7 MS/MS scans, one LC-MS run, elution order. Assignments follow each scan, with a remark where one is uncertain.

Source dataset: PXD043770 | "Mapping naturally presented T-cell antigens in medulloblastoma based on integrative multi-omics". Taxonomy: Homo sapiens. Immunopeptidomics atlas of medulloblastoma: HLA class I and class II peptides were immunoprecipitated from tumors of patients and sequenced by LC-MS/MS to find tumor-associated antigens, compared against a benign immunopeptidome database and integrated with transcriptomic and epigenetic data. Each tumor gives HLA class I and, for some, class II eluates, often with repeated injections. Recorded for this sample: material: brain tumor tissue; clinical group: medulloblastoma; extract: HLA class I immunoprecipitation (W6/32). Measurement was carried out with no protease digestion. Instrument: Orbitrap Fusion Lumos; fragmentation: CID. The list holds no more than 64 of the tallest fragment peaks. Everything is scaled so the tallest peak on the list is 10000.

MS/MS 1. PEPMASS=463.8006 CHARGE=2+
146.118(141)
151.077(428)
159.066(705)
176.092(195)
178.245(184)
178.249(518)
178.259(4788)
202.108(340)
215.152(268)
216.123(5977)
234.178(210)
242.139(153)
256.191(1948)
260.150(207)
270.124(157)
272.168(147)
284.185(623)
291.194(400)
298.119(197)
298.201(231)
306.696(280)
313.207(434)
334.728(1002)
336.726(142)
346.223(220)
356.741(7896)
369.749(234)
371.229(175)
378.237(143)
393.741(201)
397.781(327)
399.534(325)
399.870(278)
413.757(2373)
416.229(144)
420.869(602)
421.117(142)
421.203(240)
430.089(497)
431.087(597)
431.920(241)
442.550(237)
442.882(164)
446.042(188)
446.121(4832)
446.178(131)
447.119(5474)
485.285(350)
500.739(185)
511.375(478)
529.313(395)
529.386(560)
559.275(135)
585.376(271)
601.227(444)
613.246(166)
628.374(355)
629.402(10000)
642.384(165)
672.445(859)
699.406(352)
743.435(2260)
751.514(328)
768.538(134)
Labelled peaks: no assignments
Top hit: no confident match

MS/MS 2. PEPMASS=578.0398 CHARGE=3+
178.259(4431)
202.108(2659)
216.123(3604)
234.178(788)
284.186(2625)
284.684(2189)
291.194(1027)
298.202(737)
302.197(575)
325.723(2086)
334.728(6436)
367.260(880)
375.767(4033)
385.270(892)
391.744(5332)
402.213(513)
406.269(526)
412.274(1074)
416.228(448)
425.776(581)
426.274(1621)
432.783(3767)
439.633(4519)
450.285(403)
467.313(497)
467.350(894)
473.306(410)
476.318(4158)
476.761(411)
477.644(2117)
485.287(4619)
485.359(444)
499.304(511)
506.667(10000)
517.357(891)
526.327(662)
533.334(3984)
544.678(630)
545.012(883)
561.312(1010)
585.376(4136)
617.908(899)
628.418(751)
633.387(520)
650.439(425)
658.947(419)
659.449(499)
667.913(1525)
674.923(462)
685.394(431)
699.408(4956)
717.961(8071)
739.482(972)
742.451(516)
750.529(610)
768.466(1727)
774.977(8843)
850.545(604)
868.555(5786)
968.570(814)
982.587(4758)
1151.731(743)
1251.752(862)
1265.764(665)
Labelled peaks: 868.56 y9; 717.96 y14^2; 650.44 b6; 325.72 b6^2; 617.91 b12^2; 850.55 y9-18
Top hit: LLAPVRLTGLVTVLGPL
Certainty: 0.60

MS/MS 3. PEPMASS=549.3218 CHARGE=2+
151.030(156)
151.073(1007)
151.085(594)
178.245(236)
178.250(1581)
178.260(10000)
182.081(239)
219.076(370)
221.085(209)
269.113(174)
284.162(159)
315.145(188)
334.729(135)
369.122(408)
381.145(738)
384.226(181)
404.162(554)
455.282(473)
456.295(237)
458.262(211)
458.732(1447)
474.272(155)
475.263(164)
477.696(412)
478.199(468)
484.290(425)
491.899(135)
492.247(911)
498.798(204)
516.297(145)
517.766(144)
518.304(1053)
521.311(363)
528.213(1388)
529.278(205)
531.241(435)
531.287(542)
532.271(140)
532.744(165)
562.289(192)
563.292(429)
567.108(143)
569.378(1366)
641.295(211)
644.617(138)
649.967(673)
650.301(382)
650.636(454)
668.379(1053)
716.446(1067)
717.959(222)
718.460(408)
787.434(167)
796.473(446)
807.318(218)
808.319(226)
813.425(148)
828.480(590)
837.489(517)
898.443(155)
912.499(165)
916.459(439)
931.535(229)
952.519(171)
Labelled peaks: 521.31 y4; 668.38 y5 +F; 796.47 y6 +K; 455.28 y7^2 +L; 498.80 y8^2 +S; 837.49 b7; 284.16 b3-18
Top hit: TSLKFFLNK
Certainty: 0.90
Matched intensity: 9%

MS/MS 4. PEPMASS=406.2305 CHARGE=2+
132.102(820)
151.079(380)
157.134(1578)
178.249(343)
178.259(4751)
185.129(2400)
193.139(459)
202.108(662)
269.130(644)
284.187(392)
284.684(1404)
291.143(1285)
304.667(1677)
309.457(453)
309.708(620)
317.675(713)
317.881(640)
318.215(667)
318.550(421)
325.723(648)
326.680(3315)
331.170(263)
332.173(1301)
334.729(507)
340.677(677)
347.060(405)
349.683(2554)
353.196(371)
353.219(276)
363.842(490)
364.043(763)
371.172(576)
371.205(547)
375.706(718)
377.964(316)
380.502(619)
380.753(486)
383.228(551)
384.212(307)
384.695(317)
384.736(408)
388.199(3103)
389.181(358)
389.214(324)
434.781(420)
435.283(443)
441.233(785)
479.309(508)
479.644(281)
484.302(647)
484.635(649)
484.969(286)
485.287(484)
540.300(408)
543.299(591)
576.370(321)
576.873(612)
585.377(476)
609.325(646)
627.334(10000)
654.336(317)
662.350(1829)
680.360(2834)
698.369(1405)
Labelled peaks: no assignments
Top hit: not identified

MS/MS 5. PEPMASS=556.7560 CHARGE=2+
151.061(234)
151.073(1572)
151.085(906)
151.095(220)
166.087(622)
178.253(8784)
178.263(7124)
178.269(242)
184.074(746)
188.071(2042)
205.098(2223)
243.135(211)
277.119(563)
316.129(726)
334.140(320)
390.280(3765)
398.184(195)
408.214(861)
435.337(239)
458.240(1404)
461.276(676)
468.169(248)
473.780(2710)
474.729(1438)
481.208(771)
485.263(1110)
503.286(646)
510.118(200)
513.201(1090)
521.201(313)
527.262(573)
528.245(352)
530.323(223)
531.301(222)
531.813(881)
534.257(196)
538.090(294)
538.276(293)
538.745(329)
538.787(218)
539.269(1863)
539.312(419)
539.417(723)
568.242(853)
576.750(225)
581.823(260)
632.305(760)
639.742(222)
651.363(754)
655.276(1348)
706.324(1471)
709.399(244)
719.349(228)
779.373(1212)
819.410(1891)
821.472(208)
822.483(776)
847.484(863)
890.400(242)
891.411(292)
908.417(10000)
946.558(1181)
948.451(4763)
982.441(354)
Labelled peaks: 205.10 y1 +W; 334.14 y2 +E; 481.21 y3 +F; 568.24 y4 +S; 655.28 y5 +S; 458.24 b4; 632.31 b6 +SS; 779.37 b7 +F; 908.42 b8 +E; 316.13 y2-18; 527.26 b5-18; 528.25 b5-17; 890.40 b8-18
Top hit: FPNVSSFEW
Certainty: 0.95
Matched intensity: 27%
Likely co-fragmented peptide: QPM[Oxidation]SFVLEF (2+), giving 166.09 y1; 408.21 y3; 706.32 b6; 819.41 b7; 948.45 b8

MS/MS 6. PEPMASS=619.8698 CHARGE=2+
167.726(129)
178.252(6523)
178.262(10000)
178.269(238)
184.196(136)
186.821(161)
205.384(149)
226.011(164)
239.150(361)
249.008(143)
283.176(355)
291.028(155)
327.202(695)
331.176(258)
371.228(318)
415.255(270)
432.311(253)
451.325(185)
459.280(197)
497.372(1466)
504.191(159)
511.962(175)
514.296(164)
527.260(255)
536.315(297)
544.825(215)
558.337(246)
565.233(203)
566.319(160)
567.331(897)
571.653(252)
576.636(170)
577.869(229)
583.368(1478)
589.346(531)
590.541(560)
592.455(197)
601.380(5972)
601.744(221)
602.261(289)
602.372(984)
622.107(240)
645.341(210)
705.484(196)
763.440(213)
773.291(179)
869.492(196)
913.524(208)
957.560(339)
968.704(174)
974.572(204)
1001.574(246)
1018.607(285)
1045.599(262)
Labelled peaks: no assignments
Top hit: no reliable match

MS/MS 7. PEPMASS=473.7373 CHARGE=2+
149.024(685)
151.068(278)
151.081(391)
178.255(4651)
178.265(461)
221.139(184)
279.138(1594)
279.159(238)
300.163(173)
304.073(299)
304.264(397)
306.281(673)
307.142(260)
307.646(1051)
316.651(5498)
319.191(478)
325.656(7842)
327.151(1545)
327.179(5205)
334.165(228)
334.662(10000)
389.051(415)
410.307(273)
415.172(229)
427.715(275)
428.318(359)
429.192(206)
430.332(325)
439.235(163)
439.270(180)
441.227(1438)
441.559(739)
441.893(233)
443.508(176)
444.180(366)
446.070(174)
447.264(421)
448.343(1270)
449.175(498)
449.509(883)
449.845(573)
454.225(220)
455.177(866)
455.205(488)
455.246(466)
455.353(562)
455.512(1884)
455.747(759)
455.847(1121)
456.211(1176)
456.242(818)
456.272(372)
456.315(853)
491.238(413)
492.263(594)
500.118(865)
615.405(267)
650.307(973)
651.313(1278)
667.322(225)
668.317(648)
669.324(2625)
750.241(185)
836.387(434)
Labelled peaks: no assignments
Top hit: no peptide assigned